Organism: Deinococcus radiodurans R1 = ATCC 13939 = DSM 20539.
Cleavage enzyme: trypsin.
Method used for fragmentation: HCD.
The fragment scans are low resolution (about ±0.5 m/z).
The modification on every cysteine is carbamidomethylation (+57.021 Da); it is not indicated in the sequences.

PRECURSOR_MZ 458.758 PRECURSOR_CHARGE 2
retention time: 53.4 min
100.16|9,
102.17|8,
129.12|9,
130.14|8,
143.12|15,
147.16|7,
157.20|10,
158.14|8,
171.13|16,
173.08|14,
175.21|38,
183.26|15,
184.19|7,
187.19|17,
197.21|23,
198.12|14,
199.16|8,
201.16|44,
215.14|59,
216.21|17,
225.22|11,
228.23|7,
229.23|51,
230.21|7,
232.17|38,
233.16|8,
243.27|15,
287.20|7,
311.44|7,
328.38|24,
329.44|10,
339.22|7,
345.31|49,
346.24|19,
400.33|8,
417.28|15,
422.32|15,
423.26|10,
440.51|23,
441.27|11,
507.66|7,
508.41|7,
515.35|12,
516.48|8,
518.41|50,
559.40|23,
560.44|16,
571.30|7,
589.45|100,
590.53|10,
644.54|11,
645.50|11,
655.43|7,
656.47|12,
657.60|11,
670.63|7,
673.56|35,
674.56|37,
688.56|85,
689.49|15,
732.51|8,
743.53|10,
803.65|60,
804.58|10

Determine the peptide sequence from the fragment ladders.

The neutral mass is 915.501 Da for the 2+ precursor at m/z 458.758.

y series | from C-terminus | start H2O + H+ (19.018):
y1 175.21: +156.19 = R
y3 417.28: +242.07 = possibly E + L/I, or K/Q + N
y4 518.41: +101.13 = T
y5 589.45: +71.04 = A
y6 688.56: +99.11 = V
y7 803.65: +115.09 = D
Step from the final y ion to the whole peptide (MH+): 112.86 = L/I

The b-ion series, read from the N-terminus, with a start of 1.007 (one proton):
b2 229.23: +228.22 = possibly D + L/I, or E + V, or M + P, or N + N
b3 328.38: +99.15 = V

These singly charged ions give only part of the sequence: LDVAT[242.07]R. Read L as L or I.

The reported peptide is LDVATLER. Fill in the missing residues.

Gap 242.07 -> LE (242.127)
The peptide's calculated mass is 915.503 Da.

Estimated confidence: very strong, 99%
Assigned peaks: 175.21: y1 | 417.28: y3 | 518.41: y4 | 589.45: y5 | 688.56: y6 | 803.65: y7 | 229.23: b2 | 328.38: b3 | 157.20: y1-H2O | 287.20: y2-NH3 | 400.33: y3-NH3 | 670.63: y6-H2O | 201.16: a2 | 590.53: y5 13C | 689.49: y6 13C | 804.58: y7 13C